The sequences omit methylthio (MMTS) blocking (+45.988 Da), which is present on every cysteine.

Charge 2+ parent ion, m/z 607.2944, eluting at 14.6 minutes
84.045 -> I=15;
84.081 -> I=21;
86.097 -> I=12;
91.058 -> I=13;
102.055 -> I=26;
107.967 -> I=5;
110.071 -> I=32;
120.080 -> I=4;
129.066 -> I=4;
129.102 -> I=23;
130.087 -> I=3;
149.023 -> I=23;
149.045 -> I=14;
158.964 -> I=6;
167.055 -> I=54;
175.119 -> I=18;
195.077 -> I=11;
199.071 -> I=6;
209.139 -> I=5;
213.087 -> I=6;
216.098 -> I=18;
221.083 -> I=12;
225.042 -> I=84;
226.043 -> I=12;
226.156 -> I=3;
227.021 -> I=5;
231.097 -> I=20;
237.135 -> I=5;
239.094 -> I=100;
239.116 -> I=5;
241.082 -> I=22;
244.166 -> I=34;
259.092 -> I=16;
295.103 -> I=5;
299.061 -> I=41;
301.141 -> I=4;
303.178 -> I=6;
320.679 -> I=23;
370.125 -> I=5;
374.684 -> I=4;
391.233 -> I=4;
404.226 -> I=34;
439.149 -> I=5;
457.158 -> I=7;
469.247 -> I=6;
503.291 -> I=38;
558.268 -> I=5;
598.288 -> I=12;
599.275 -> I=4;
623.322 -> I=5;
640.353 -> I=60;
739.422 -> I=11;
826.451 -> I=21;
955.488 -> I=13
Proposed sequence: EEESVHVTQR (0.99)
Mods: none | Theoretical neutral mass: 1212.5735 Da | Precursor mass error: +0.6 ppm | Bonds covered: 8 of 9 | Protein's organism: Homo sapiens | Neutral mass: 1212.574 Da
Marked peaks: 640.353 y5+, 503.291 y4+, 404.226 y3+, 110.071 imm(H), 102.055 a1+, 320.679 y5++, 241.082 b2-H2O+, 826.451 y7+, 231.097 a2+, 175.119 y1+, 259.092 b2+, 84.045 imm(E-H2O), 955.488 y8+, 598.288 prec-H2O++, 739.422 y6+, 457.158 b4-H2O+, 469.247 y8-H2O++, 303.178 y2+, 370.125 b3-H2O+, 623.322 y5-NH3+

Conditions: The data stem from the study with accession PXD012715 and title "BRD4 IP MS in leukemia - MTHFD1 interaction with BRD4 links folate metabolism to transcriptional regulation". The sample under study is from Homo sapiens. The study searched for physical interactors of the chromatin reader BRD4 in human leukemia cells. BRD4 was immunopurified from nuclear extracts of several leukemia cell lines and compared with IgG control pull-downs by LC-MS/MS, which identified the folate enzyme MTHFD1 as a BRD4 interactor. The digestion used trypsin. Fragment spectra were generated by HCD and measured on Q Exactive.